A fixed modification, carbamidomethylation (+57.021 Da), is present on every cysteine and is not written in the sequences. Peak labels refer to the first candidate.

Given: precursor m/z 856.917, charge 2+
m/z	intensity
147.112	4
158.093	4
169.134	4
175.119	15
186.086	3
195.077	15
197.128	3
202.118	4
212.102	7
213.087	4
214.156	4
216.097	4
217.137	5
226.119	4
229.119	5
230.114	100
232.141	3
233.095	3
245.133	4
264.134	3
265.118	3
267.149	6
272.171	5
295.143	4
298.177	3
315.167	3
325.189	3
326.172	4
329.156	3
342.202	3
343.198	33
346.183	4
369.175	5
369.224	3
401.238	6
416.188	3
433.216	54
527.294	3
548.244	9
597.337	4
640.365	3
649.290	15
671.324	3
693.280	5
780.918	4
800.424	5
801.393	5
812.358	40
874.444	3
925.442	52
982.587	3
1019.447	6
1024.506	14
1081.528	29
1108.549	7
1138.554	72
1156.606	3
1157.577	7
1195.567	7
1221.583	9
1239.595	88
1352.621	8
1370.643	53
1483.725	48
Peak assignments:
- y1 +R, 175.119
- y2 +G, 232.141
- y3 +N, 346.183
- y4 +S, 433.216
- y5 +D, 548.244
- y6 +T, 649.290
- y7 +Y, 812.358
- y8 +L, 925.442
- y9 +V, 1024.506
- y10 +G, 1081.528
- y11 +G, 1138.554
- y12 +T, 1239.595
- y13 +M, 1370.643
- y14 +L, 1483.725
- b2 +TQ, 230.114
- b3 +L, 343.198
- y1-NH3, 158.093
- y3-NH3, 329.156
- y4-NH3, 416.188
- y12-H2O, 1221.583
- y13-H2O, 1352.621
- b2-H2O, 212.102
- b2-NH3, 213.087
- b3-H2O, 325.189
- b3-NH3, 326.172
- b7-H2O, 671.324
- a2, 202.118
- internal-TGG, 216.097
- internal-LM-CO, 217.137
- internal-MT, 233.095
- internal-LM, 245.133
- internal-YT, 265.118
- internal-TGGV, 315.167
Hits:
1) TQLMTGGVLYTDSNGR (99%)
Modifications: none
Elemental formula: C71H117N21O26S
Bonds covered: 14 of 15
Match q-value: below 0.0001
Neutral mass: 1711.819 Da

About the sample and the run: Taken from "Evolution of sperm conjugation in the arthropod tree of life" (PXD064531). The sample: organism: Cuerna striata; material: spermatostyles (pooled from several males); extract: SDS-PAGE gel slice, in-gel tryptic digest; fraction: gel slice 2. Digestion: trypsin. Spectra from Orbitrap Fusion Lumos.